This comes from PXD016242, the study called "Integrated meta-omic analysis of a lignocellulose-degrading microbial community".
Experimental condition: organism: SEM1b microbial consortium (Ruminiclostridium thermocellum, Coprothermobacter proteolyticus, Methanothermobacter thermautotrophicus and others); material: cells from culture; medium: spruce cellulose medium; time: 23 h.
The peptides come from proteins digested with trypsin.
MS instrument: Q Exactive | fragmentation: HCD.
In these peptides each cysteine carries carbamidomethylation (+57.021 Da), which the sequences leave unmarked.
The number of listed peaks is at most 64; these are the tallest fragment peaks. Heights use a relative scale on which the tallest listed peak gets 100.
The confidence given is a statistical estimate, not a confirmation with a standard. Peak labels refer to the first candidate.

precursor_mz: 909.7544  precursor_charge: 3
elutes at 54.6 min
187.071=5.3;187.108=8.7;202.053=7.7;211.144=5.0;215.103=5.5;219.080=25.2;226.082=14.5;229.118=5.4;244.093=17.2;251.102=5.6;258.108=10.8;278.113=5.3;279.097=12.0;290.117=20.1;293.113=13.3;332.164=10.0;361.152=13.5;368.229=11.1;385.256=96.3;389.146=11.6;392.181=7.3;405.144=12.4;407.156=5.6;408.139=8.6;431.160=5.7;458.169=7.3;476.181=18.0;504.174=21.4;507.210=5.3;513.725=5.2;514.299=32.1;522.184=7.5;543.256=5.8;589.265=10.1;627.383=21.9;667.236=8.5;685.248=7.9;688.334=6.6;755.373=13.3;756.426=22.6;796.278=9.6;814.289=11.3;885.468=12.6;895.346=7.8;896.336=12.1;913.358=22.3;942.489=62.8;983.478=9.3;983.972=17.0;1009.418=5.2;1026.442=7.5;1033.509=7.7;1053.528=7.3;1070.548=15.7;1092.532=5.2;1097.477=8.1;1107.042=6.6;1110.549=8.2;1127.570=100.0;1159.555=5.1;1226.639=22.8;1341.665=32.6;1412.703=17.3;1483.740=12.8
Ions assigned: 187.071 int. AD; 187.108 int. DV-CO; 211.144 int. PL; 215.103 int. DV; 219.080 int. AM(+15.99); 226.082 b2-H2O; 229.118 int. EV; 244.093 b2; 251.102 int. YD-CO; 258.108 int. AAD; 278.113 int. NY; 279.097 int. YD; 290.117 int. AM(+15.99)A; 293.113 int. YE; 332.164 int. IAM(+15.99); 361.152 int. AM(+15.99)AA; 368.229 y3-NH3; 385.256 y3; 389.146 b3-H2O; 392.181 int. YEV; 405.144 int. M(+15.99)AAD; 407.156 b3; 408.139 int. DYE; 504.174 b4-H2O; 507.210 int. DYEV; 514.299 y4; 522.184 b4; 627.383 y5; 667.236 b5-H2O; 685.248 b5; 756.426 y6; 796.278 b6-H2O; 814.289 b6; 885.468 y7; 895.346 b7-H2O; 896.336 b7-NH3; 913.358 b7; 942.489 y8; 1009.418 b8-NH3; 1026.442 b8; 1053.528 y9-NH3; 1070.548 y9; 1097.477 b9; 1110.549 y10-NH3; 1127.570 y10; 1226.639 y11; 1341.665 y12; 1412.703 y13; 1483.740 y14
ID: ENYDYEVIAM(+15.99)AADVGQGEELEPLR - 99%
Modified residues: oxidation on M10; Molecular formula: C117H179N29O44S; Theoretical neutral mass: 2726.2381 Da; Precursor mass error: +1.2 ppm; Explained intensity: 86%; Bonds covered: 20 of 23; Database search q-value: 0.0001; From protein: Argininosuccinate synthase (argG, A3DBU1); Taxon: Acetivibrio thermocellus